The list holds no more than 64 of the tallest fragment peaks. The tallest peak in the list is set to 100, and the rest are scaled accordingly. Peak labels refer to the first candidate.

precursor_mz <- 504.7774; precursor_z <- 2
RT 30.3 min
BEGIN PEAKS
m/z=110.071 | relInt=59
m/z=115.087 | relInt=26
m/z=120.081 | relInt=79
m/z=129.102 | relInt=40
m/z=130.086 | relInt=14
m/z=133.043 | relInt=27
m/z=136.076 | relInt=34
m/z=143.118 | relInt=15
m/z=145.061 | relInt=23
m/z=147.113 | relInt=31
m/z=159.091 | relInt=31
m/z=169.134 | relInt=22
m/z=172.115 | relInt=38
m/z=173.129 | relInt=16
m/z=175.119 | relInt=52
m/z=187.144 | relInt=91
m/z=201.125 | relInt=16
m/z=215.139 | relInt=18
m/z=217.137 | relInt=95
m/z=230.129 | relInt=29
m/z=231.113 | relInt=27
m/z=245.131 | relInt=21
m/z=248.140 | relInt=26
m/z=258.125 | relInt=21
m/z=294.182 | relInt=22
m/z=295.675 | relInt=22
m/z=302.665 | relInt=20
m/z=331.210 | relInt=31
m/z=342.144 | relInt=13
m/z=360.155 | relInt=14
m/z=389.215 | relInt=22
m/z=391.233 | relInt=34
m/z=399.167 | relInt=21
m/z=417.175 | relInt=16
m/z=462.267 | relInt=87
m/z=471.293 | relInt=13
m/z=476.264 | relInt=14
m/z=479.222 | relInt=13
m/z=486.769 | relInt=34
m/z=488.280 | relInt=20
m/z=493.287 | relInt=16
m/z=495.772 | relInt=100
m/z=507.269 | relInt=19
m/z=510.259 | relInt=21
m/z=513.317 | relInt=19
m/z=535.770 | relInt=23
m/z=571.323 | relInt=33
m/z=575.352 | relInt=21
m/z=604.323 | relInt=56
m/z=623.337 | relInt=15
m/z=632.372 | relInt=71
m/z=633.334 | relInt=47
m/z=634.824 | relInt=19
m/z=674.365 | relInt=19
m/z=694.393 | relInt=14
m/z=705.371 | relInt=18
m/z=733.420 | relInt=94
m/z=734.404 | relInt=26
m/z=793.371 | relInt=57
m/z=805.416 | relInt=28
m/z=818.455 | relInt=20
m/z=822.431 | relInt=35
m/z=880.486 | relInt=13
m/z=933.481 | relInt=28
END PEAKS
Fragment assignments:
mz,ion
175.12,y1+
462.27,y4+
575.35,y5+
632.37,y6+
733.42,y7+
880.49,y8+
258.13,b2-H2O+
360.16,b3-NH3+
417.18,b4-NH3+
248.14,a2+
495.77,precursor-H2O++
120.08,imm(F)
Candidate peptides:
1. QFTGISLSR	very high, 99%
Molecular formula: C44H73N13O14
Mass error: +0.3 ppm

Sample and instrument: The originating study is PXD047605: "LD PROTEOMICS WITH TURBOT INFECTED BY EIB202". Sampled organism(s): Scophthalmus maximus. Sample details: material: liver lipid droplets; time: 48 hours post-injection; treatment: PBS injection (control). Protein cleavage by trypsin. Instrument: Q Exactive HF; fragmentation: HCD.